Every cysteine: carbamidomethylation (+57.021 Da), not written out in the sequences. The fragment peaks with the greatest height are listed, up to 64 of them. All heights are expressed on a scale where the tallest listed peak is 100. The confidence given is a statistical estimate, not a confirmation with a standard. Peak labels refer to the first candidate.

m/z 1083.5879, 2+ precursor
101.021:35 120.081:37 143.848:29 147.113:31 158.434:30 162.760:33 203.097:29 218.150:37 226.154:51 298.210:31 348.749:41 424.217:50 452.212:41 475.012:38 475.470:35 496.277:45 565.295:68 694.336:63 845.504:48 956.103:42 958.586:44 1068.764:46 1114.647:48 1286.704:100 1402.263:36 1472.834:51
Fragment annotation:
147.113 → y1
218.150 → y2
845.504 → y9
958.586 → y10
1472.834 → y16
452.212 → b5
565.295 → b6
694.336 → b7
424.217 → a5
298.210 → int. IAL
496.277 → int. PGVLE
Sequence: [Gln->pyro-Glu]-QSPGVLESVGDGVIALSSGVLAK [good]
Modifications: cyclisation to pyroglutamate on the N-terminus
Error: +1.5 ppm
Cleavages seen: 7 of 22
Source protein: Uncharacterized protein (AXG93_163s1270, A0A176VCA7)
Protein positions: 438-460
Taxon: Marchantia polymorpha
Order not shown by the fragments: Q1-V5, S8-V13, A15-L21

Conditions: Sample origin: Marchantia polymorpha. Sample conditions: run type: fraction series; material: thallus with rhizoids; pooled conditions: Tak-1, Tak-2, Mpfer-1, Mpmri-1; extract: strong cation exchange fractionation; fraction: SCX fraction 6. The digest was prepared with trypsin. How were the spectra acquired? On Q Exactive Plus, using HCD.